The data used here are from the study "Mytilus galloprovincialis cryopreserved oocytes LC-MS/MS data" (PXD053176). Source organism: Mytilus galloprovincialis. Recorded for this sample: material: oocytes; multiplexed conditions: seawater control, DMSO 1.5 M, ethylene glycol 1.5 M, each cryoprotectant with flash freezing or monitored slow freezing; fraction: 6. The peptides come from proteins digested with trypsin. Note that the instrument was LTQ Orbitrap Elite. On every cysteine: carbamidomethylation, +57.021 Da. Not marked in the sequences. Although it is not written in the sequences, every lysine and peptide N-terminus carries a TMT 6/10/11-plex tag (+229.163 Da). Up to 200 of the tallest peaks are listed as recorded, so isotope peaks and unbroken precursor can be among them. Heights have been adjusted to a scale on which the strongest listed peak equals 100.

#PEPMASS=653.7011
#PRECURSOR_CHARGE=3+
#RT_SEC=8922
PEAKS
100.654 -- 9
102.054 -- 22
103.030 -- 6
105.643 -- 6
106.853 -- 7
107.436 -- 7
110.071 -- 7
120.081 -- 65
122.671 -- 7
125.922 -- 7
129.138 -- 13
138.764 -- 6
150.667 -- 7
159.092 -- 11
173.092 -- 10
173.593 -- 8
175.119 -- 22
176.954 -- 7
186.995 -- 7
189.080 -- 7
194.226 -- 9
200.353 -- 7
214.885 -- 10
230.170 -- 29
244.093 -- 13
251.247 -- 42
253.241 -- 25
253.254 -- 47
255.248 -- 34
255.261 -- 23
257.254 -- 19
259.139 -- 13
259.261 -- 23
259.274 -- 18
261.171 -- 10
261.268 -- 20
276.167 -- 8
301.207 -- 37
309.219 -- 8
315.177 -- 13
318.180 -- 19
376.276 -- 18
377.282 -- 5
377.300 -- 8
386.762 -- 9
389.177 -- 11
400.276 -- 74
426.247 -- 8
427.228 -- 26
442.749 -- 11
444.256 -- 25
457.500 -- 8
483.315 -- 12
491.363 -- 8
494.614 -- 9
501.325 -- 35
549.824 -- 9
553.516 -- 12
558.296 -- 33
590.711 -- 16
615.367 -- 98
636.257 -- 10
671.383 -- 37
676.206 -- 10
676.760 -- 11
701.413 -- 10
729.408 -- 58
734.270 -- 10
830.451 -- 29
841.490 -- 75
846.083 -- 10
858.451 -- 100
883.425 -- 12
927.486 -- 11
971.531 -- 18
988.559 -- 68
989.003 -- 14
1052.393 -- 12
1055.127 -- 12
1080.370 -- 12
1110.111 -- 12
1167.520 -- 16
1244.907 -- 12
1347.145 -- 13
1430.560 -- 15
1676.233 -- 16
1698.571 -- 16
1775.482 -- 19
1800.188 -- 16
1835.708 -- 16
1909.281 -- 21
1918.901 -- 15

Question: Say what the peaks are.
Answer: y1 175.119 | y2 276.167 | y4 444.256 | y5 558.296 | y6 671.383 | y8 841.490 | y9 988.559 | b1 301.207 | b2 400.276 | b3 501.325 | b4 615.367 | b5 729.408 | b6 858.451 | b7 971.531 | y2-NH3 259.139 | y4-H2O 426.247 | y4-NH3 427.228 | b3-H2O 483.315 | a5 701.413 | a6 830.451 | internal AT 173.092 | internal NE 244.093 | internal LFG 318.180 | imm(E) 102.054 | imm(F) 120.081 | whole tag 230.170 | tag reporter 129.138

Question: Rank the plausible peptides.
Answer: AVTNNELFGIINPATR
How sure: near certain

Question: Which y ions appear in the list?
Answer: y1, y2, y4, y5, y6, y8 and y9.

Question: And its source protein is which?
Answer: Dynein heavy chain, axonemal (MGAL_10B063050, A0A8B6DPS1), residues 2161 to 2176; the same sequence is also encoded elsewhere (other genes: 1).